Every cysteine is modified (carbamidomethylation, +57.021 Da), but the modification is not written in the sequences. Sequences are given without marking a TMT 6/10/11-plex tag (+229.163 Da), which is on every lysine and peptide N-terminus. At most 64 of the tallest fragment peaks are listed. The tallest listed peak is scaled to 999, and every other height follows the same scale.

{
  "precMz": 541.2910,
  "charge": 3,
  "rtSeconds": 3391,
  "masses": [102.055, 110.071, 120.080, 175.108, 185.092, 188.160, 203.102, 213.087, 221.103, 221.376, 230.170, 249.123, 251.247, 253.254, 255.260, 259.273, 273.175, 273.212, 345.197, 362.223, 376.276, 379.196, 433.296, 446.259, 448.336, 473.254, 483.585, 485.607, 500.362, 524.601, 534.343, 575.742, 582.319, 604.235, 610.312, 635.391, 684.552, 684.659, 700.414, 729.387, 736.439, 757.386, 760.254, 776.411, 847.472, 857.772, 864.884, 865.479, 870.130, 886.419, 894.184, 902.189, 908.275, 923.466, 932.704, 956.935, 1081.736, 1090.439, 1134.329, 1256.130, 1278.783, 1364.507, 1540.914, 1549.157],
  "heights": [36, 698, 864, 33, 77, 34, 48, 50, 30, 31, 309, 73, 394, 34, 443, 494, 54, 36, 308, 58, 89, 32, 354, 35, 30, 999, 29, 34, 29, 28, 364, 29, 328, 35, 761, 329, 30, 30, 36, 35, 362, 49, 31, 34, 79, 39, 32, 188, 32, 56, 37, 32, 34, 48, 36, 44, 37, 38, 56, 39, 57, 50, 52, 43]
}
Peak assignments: y1 376.276; y2 433.296; y3 534.343; y4 635.391; y5 736.439; y6 865.479; b1 345.197; b2 473.254; b3 610.312; b4 757.386; b4^2 379.196; b5 886.419; y6-H2O 847.472; a3 582.319; a4 729.387; TT-CO internal 175.108; TT-H2O internal 185.092; TT internal 203.102; immonium E 102.055; immonium H 110.071; immonium F 120.080; intact tag 230.170
Peptide call: DQHFETTTGK
Conf.: near certain
Modifications: only the fixed ones; Calculated mass: 1620.8513 Da; Bond coverage: 9 of 9; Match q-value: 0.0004; From protein: Uncharacterized protein (MGAL_10B045587, A0A8B6D2K8); Residues: 57-66; Neutral mass: 1620.851 Da; Order taken from the database: none

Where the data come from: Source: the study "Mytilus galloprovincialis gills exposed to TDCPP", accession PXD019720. The sample was taken from Mytilus galloprovincialis. The sample: run type: fraction series; material: gills; mixed conditions: control, solvent control (acetone) and TDCPP 10 µg/L at 7 and 28 days; extract: high pH reversed-phase peptide fraction; fraction: fraction 3. Proteins were subjected to digestion with trypsin. The mass spectrometer was LTQ Orbitrap Elite.